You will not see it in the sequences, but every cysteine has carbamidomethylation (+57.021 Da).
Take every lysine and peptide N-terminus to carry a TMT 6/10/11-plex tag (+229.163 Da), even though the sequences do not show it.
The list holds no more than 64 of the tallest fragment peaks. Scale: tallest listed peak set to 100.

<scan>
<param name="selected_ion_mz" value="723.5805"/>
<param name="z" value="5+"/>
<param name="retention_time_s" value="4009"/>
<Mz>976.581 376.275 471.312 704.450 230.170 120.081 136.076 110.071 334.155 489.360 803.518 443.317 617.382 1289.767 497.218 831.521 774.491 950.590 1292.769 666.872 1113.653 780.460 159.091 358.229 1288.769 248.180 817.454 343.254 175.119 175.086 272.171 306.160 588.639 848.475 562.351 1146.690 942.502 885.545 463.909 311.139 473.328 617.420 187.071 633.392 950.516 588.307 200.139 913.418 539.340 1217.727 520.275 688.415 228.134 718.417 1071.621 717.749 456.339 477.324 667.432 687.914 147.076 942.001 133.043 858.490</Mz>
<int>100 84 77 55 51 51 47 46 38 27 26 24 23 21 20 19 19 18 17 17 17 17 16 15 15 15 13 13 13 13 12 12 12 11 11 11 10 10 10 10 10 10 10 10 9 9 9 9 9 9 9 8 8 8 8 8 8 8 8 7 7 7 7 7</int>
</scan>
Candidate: TTIQGQEINAPICISPTAFHSIAWADGEK
Assignment confidence: tentative
Also possible: -
What each peak is: 376.275 y1 +K; 562.351 y3 +GE; 858.490 b6; 110.071 imm(H); 120.081 imm(F); 133.043 imm(C(cam)); 159.091 imm(W); 230.170 intact tag
Likely co-fragmented peptide: AGIPVFAWK, 2+, precursor 723.95. Ions: 358.229 b2; 471.312 b3; 633.392 y3; 667.432 b5; 780.460 y4; 885.545 b7; 976.581 y6; 1071.621 b8; 1146.690 y8

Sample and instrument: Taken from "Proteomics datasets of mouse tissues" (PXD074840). The sample was prepared from Mus musculus. Sample conditions: strain: C57BL/6N; sex: male and female mixed in TMT set. Enzyme used for proteolysis: trypsin. Setup: Orbitrap Exploris 240, HCD.